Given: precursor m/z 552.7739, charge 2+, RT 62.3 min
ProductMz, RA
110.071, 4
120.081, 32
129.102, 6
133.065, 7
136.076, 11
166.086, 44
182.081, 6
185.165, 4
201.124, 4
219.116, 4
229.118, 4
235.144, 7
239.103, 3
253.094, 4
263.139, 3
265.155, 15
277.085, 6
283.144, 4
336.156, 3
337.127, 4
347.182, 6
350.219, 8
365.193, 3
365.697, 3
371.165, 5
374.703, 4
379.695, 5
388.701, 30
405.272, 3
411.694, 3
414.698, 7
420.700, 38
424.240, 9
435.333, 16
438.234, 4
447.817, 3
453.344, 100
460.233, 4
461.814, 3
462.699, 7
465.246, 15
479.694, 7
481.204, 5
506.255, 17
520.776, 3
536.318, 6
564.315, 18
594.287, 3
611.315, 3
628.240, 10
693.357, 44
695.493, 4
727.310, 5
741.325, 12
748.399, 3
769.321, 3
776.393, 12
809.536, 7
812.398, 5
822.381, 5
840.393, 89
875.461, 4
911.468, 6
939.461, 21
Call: VLHDVEM(ox)VF, probability 0.99
Modifications: oxidation on M7
Chemical formula: C50H77N11O15S
Calculated mass: 1103.5321 Da
Precursor mass error: +1.0 ppm
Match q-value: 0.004
Species: Homo sapiens
Precursor neutral mass: 1103.533 Da
What each peak is: 166.086 [y1 +F], 265.155 [y2 +V], 350.219 [b3 +VLH], 465.246 [b4 +D], 564.315 [b5 +V], 693.357 [b6 +E], 347.182 [b6 2+], 840.393 [b7 +M(ox)], 420.700 [b7 2+], 939.461 [b8 +V], 776.393 [b7-CH4SO], 822.381 [b7-H2O], 411.694 [b7-H2O 2+], 875.461 [b8-CH4SO], 185.165 [a2], 536.318 [a5], 812.398 [a7], 911.468 [a8], 520.776 [precursor-CH4SO 2+], 201.124 [internal-VE-CO], 229.118 [internal-VE], 253.094 [internal-HD], 277.085 [internal-EM(ox)], 481.204 [internal-HDVE], 110.071 [imm. H], 120.081 [imm. F]

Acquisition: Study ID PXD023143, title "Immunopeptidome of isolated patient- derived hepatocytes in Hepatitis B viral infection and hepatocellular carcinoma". Source organism: Homo sapiens. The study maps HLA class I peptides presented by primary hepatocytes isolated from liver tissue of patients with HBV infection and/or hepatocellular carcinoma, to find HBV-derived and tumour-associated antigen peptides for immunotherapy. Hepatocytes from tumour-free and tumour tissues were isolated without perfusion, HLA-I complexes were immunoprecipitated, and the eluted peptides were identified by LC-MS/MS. Recorded for this sample: extract: HLA-I bound peptides (immunoprecipitation). No protease step here; the peptides were measured undigested. Instrument = Orbitrap Fusion Lumos; fragmentation = HCD.